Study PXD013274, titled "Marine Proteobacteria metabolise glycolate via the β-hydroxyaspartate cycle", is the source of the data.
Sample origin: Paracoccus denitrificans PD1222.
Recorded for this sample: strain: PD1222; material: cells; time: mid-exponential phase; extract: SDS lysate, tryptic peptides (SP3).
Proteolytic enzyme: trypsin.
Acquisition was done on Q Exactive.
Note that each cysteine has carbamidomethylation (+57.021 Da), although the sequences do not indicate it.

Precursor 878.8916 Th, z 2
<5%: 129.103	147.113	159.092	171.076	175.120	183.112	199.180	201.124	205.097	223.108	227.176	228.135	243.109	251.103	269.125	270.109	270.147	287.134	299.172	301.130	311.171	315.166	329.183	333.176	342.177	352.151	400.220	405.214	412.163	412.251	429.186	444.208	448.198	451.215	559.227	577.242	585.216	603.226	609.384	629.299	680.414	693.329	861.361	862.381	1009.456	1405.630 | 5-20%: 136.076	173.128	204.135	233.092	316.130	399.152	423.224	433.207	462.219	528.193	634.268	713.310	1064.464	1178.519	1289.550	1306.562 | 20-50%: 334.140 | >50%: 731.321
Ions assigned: y1-H2O at 129.103, imm. Y at 136.076, y1 at 147.113, imm. W at 159.092, int TV-CO at 173.128, int TV-H2O at 183.112, int TV at 201.124, y2 at 204.135, a2 at 223.108, int VQ at 228.135, b2-H2O at 233.092, int QN at 243.109, b2 at 251.103, int PGD at 270.109, int NW at 301.130, int TVQ-H2O at 311.171, y3-H2O at 315.166, int TVQ at 329.183, y3 at 333.176, b3-H2O at 334.140, int VQN at 342.177, b3 at 352.151, int PGDE at 399.152, a4 at 423.224, int QNW at 429.186, b4-H2O at 433.207, y4-H2O at 444.208, int NWF at 448.198, b4 at 451.215, y4 at 462.219, int PGDEE at 528.193, y5 at 577.242, int PGDEEG at 585.216, y6 at 634.268, y7-H2O at 713.310, y7 at 731.321, y8-NH3 at 861.361, b7-NH3 at 862.381, y9 at 1064.464, y10 at 1178.519, y11-NH3 at 1289.550, y11 at 1306.562, y12 at 1405.630
Possible peptides: {"YSTVQNWFPGDEEGK": "99%"}
PTMs: none
Elemental formula: C79H109N19O27
Monoisotopic mass: 1755.7740 Da
Share of listed intensity explained: 85%
Source protein: Iron-regulated ABC transporter membrane component SufB (Pden_3964, A1B936)
Location: 293-307
Organism: Paracoccus denitrificans